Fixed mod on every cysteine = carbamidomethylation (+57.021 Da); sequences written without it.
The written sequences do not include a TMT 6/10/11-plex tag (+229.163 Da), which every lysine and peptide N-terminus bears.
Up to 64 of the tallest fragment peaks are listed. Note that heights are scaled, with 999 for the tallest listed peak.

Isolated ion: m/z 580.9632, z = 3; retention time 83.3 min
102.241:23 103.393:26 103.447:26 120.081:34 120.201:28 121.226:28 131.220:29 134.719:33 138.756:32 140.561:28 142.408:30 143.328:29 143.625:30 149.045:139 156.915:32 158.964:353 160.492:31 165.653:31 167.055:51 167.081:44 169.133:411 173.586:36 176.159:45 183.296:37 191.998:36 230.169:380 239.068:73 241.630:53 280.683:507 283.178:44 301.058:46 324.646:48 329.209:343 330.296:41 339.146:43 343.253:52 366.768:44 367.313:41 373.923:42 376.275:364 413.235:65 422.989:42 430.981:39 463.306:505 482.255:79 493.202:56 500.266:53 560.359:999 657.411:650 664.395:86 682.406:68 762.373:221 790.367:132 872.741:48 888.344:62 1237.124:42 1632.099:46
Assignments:
- 230.169: whole tag
- 280.683: y3(2+)
- 329.209: y4(2+)
- 376.275: y1
- 413.235: b2-H3PO4
- 463.306: y2
- 493.202: b2-H2O
- 560.359: y3
- 657.411: y4
- 790.367: b5-H3PO4
- 888.344: b5
Best hit: S[+79.9663]NS[+79.9663]PLPVPPSK - 0.99
Modified residues: phosphorylation on S1 and phosphorylation on S3 | Calculated monoisotopic mass: 1739.8666 Da | Precursor mass error: +0.7 ppm | Matched intensity: 59% | Cleavages seen: 5 of 10 | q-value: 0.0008 | Species: Homo sapiens | Measured neutral mass: 1739.868 Da

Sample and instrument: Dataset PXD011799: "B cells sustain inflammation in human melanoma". The biological source of the sample is Homo sapiens. Recorded for this sample: material: EBV-immortalized B cells (peripheral blood and tumor-associated); extract: TiO2 phosphopeptide enrichment; fraction: 9. Digest: trypsin. Acquisition details: instrument Orbitrap Fusion Lumos, fragmentation HCD.